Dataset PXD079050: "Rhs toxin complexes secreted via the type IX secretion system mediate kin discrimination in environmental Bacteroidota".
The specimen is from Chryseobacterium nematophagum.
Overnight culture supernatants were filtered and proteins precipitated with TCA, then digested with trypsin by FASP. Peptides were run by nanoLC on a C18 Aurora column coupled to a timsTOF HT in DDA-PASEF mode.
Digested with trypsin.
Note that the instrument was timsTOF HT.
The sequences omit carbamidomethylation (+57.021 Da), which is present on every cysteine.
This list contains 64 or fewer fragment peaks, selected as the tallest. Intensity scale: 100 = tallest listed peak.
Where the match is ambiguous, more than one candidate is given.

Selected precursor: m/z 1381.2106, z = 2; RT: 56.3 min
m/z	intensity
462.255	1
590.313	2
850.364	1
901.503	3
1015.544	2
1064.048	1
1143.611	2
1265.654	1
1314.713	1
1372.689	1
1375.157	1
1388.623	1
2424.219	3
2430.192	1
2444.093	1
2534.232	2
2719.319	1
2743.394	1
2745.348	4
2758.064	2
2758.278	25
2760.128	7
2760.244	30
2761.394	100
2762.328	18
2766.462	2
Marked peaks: 462.26 y4, 590.31 y5, 901.50 y8, 1015.54 y9, 1064.05 y19^2, 1143.61 y10, 1372.69 p-17^2, 2761.39 p
Possible identities:
  TEYGAIQSELENLGIQNPTIQEVSK	probable, 90%
Calculated mass: 2760.3818 Da | Matched intensity: 52% | Cleavages seen: 6 of 24 | Protein match: UDP-N-acetylenolpyruvoylglucosamine reductase (murB, A0A3M7TJ60) | Residues: 192-216 | Taxon: Chryseobacterium nematophagum | Residues whose order the peaks leave open: T1-I6, Q7-I15, P18-I20, E22-K25